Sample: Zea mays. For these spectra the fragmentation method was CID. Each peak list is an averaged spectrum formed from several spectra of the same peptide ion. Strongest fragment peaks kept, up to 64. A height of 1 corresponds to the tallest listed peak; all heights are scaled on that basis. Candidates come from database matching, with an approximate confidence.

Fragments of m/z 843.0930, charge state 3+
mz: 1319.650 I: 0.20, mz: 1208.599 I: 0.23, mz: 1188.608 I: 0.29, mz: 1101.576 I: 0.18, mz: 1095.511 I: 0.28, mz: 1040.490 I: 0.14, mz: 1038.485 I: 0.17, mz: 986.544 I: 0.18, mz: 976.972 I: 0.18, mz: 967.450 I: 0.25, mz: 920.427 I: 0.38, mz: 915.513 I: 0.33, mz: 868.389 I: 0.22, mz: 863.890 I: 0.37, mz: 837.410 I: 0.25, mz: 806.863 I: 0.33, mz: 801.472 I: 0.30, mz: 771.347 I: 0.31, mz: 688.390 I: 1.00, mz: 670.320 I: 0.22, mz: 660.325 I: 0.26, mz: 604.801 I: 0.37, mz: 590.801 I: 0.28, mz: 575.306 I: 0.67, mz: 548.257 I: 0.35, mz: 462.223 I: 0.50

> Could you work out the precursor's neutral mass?
Multiplying (m/z − 1.00728) by 3 gives a neutral mass of 2526.257 Da.

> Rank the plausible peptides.
IDSHLAC[Carbamidomethyl]AVAGIMSDANILIN[Deamidated]TAR, 99%

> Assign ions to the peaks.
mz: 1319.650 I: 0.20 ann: y12, mz: 1208.599 I: 0.23 ann: b12, mz: 1188.608 I: 0.29 ann: y11, mz: 1101.576 I: 0.18 ann: y10, mz: 1095.511 I: 0.28 ann: b11, mz: 1040.490 I: 0.14 ann: unassigned, mz: 1038.485 I: 0.17 ann: b10, mz: 986.544 I: 0.18 ann: y9, mz: 976.972 I: 0.18 ann: b19^2, mz: 967.450 I: 0.25 ann: b9, mz: 920.427 I: 0.38 ann: b18^2, mz: 915.513 I: 0.33 ann: y8, mz: 868.389 I: 0.22 ann: b8, mz: 863.890 I: 0.37 ann: b17^2, mz: 837.410 I: 0.25 ann: p-17^3, mz: 806.863 I: 0.33 ann: b16^2, mz: 801.472 I: 0.30 ann: y7, mz: 771.347 I: 0.31 ann: b15^2, mz: 688.390 I: 1.00 ann: y6, mz: 670.320 I: 0.22 ann: b13^2, mz: 660.325 I: 0.26 ann: y12^2, mz: 604.801 I: 0.37 ann: b12^2, mz: 590.801 I: 0.28 ann: unassigned, mz: 575.306 I: 0.67 ann: y5, mz: 548.257 I: 0.35 ann: b11^2, mz: 462.223 I: 0.50 ann: y4

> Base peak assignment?
The peak at m/z 688.390 comes from y6, that is, the last 6 residues (LINTAR), charge 1+.

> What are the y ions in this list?
y4, y5, y6, y7, y8, y9, y10, y11 and y12.

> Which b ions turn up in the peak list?
b8, b9, b10, b11, b12, b13, b15, b16, b17, b18 and b19.

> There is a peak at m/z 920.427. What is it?
The ion at m/z 920.427 is b18^2, corresponding to the first 18 residues (IDSHLACAVAGIMSDANI), charge 2+.